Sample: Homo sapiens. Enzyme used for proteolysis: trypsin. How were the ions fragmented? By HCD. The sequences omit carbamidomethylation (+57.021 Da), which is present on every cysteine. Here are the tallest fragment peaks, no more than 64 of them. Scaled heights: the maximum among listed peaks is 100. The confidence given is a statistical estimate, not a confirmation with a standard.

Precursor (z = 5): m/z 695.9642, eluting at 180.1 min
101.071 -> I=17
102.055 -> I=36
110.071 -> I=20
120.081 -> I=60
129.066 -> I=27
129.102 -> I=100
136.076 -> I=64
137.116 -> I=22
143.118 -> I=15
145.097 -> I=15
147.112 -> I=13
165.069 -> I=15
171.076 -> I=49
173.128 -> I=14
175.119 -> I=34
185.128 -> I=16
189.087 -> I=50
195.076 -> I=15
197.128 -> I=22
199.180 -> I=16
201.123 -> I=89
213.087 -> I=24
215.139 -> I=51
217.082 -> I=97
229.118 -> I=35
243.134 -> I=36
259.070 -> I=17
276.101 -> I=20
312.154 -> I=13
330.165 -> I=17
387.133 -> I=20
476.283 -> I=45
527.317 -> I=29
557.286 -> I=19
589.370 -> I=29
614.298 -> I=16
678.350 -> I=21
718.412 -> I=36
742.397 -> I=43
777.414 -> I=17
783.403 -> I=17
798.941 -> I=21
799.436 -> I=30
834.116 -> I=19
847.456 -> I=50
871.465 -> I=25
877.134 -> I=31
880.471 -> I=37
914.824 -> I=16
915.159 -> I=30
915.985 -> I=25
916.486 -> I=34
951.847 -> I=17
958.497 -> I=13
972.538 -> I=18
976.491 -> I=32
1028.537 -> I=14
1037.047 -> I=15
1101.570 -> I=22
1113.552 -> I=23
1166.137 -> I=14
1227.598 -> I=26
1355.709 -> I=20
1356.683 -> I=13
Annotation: {"175.119": "y1+", "476.283": "y4+", "589.370": "y5+", "718.412": "y6+", "847.456": "y7+", "976.491": "y8+", "1113.552": "y9+", "557.286": "y9++", "1227.598": "y10+", "614.298": "y10++", "1355.709": "y11+", "678.350": "y11++", "742.397": "y12++", "798.941": "y13++", "880.471": "y14++", "915.985": "y15++", "972.538": "y16++", "1037.047": "y17++", "1101.570": "y18++", "777.414": "y19+++", "834.116": "y21+++", "877.134": "y22+++", "914.824": "y23+++", "217.082": "b2+", "330.165": "b3+", "958.497": "y8-H2O+", "871.465": "y14-H2O++", "1028.537": "y17-NH3++", "312.154": "b3-H2O+", "189.087": "a2+", "173.128": "int(IS-CO)", "185.128": "int(LA)", "197.128": "int(TL-H2O)", "201.123": "int(IS)", "215.139": "int(TL)", "229.118": "int(DL)", "243.134": "int(LE)", "276.101": "int(M(ox)Q)", "101.071": "immonium Q", "102.055": "immonium E", "110.071": "immonium H", "136.076": "immonium Y", "799.436": "y13++ isotope", "915.159": "y23+++ isotope", "916.486": "y15++ isotope"}
Potential peptides:
1. TDLEM(ox)QIEGLKEELAYLKKNHEEEISTLR (confidence 99%)
Modified residues: oxidation on M5
Elemental formula: C150H247N39O53S
Monoisotopic mass: 3474.7552 Da
Precursor error: +8.4 ppm
Backbone bonds with an ion: 22 of 28
Precursor neutral mass: 3474.785 Da
Residues whose order the peaks leave open: T1-D2, E4-Q6, G9-L10, S26-L28